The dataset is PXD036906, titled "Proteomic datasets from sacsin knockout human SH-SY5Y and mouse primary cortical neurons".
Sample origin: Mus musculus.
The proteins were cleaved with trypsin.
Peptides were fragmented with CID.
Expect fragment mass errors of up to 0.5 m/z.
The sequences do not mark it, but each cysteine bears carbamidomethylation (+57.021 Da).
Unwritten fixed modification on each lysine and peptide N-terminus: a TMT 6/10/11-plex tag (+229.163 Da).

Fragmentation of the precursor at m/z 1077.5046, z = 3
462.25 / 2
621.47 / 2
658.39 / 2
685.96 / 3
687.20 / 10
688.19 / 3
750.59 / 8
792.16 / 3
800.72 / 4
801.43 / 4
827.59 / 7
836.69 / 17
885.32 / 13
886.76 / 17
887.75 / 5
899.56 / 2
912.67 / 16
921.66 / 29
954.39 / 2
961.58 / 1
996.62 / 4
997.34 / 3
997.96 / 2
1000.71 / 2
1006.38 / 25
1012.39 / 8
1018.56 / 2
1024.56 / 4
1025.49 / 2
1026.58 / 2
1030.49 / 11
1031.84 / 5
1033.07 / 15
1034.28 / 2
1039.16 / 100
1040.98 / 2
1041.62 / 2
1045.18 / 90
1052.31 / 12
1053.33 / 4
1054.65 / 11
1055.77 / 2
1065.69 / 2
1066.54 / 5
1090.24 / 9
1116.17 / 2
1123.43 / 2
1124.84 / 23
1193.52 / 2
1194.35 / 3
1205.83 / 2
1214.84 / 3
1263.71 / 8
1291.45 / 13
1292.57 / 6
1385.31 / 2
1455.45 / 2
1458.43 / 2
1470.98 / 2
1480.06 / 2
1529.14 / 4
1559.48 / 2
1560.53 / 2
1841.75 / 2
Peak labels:
658.39 b2
685.96 b9^2
687.20 y6
688.19 y6 13C
750.59 b10^2
836.69 b12^2
885.32 y8
886.76 b13^2
921.66 b14-98^2
954.39 y9-98
1045.18 prec-98^3
1052.31 y9
1053.33 y9 13C
1054.65 b16^2
1090.24 b17^2
1123.43 y10
1124.84 b18-98^2
1193.52 y12-98
1194.35 y11
1263.71 b20-18^2
1291.45 y12
1292.57 y12 13C
1385.31 b22^2
1458.43 y13
1559.48 y14
1560.53 y14 13C
1841.75 b14-98
Match: AKPAAQSEEETATS(ph)PAAS(ph)PTPQSAER, probability 0.90; alternatively AKPAAQSEEETATS(ph)PAASPT(ph)PQSAER, probability 0.05
Modified residues: phosphorylation on S14 and phosphorylation on S18
Calculated mass: 3229.4947 Da
Intensity explained: 53%
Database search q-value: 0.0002
Measured neutral mass: 3229.492 Da